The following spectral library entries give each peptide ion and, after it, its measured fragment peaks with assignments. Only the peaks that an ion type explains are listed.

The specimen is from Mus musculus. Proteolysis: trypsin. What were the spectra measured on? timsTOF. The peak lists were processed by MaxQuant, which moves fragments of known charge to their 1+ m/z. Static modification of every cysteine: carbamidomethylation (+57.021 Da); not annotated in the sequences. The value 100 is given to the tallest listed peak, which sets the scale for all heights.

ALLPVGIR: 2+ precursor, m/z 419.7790
1) 70.066 = 21 = P immonium
2) 72.081 = 20 = V immonium
3) 86.097 = 100 = L/I immonium
4) 143.118 = 4 = int GI-CO
5) 157.134 = 16 = a2
6) 169.133 = 5 = int PV-CO
7) 171.113 = 1 = int GI
8) 175.119 = 7 = y1
9) 185.128 = 16 = b2
10) 197.129 = 3 = int PV
11) 345.225 = 3 = y3
12) 444.290 = 2 = y4
13) 541.345 = 31 = y5
14) 654.432 = 3 = y6
Confidence: 0.98

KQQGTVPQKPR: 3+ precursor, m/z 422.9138
1) 101.071 = 7 = Q immonium
2) 158.093 = 3 = y1-NH3
3) 175.119 = 10 = y1
4) 240.134 = 5 = b2-NH3
5) 257.162 = 2 = b2
6) 272.174 = 9 = y2
7) 400.269 = 13 = y3
8) 525.280 = 9 = b5-H2O
9) 526.269 = 6 = b5-NH3
10) 528.326 = 13 = y4
11) 543.289 = 11 = b5
12) 608.350 = 1 = y5-NH3
13) 624.346 = 1 = b6-H2O
14) 625.380 = 100 = y5
15) 642.363 = 5 = b6
Confidence: 0.99

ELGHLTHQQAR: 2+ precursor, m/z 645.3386
1) 101.071 = 13 = Q immonium
2) 102.056 = 17 = a1
3) 110.072 = 62 = H immonium
4) 167.093 = 23 = int GH-CO
5) 175.119 = 48 = y1
6) 195.088 = 24 = int GH
7) 215.139 = 28 = a2
8) 223.155 = 13 = int HL-CO
9) 225.124 = 7 = b2-H2O
10) 239.114 = 31 = int TH
11) 246.156 = 9 = y2
12) 251.150 = 25 = int HL
13) 308.172 = 13 = int LGH
14) 334.189 = 9 = int HLT-H2O
15) 352.198 = 49 = int HLT
16) 374.218 = 8 = y3
17) 409.219 = 21 = a4
18) 419.203 = 34 = b4-H2O
19) 437.216 = 27 = b4
20) 502.272 = 26 = y4
21) 639.333 = 48 = y5
22) 740.381 = 100 = y6
23) 853.464 = 82 = y7
24) 990.526 = 43 = y8
25) 1047.546 = 56 = y9
26) 1160.636 = 17 = y10
Confidence: 0.99